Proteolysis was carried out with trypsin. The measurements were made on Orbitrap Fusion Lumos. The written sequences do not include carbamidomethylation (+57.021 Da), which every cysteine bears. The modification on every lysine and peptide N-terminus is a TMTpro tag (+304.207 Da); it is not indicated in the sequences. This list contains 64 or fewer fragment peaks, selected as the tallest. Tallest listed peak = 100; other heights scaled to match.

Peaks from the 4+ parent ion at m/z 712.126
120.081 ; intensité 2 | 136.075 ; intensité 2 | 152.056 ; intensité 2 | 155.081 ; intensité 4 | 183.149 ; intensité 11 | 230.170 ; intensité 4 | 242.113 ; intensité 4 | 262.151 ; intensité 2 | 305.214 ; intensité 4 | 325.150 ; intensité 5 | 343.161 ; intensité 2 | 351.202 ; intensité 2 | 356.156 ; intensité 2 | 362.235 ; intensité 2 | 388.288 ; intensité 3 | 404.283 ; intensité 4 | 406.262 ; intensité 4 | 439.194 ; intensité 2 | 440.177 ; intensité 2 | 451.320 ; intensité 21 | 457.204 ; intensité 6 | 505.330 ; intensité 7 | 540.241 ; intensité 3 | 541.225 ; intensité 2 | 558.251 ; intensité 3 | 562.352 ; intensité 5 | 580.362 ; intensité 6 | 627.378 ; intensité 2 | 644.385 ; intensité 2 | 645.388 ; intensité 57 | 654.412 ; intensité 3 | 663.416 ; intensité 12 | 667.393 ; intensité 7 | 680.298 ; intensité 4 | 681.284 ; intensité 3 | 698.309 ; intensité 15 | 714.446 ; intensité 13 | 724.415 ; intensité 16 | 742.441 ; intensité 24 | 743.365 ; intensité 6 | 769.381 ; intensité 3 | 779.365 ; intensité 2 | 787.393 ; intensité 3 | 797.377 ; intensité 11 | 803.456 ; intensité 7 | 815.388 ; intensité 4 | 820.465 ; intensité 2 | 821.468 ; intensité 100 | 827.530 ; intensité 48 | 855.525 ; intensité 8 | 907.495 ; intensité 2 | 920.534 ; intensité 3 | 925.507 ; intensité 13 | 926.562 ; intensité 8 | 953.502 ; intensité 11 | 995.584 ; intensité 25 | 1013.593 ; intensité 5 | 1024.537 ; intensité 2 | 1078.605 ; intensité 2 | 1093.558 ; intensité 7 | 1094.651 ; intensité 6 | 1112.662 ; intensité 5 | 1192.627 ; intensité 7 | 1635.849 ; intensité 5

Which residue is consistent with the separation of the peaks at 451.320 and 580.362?
A difference of 129.042 is observed; it matches glutamate (E), residue mass 129.043.

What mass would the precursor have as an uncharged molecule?
Using (m/z − 1.00728) × 4, the mass is 2844.475 Da.

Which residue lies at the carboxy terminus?
Lysine, symbol K.

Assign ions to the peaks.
{"451.320": "y1 +K", "580.362": "y2 +E", "667.393": "y3 +S", "724.415": "y4 +G", "821.468": "y5 +P", "920.534": "y6 +V", "1078.605": "y8 +GT", "1635.849": "y14", "406.262": "b1 +T", "505.330": "b2 +V", "562.352": "b3 +G", "743.365": "b4 +T(ph)", "953.502": "b6 +PI", "1024.537": "b7 +A", "803.456": "y5-H2O", "645.388": "b4-H3PO4", "742.441": "b5-H3PO4", "855.525": "b6-H3PO4", "926.562": "b7-H3PO4", "1013.593": "b8-H3PO4", "1093.558": "b8-H2O", "1112.662": "b9-H3PO4", "1192.627": "b9-H2O", "925.507": "a6", "155.081": "internal PG", "242.113": "internal PGS", "343.161": "internal PGST", "457.204": "internal PGSTN", "558.251": "internal PGSTNT", "305.214": "cleaved tag"}

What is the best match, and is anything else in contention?
TVGT(ph)PIASVPGSTNTGTVPGSEK 0.99

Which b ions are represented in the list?
b1, b2, b3, b4, b6 and b7.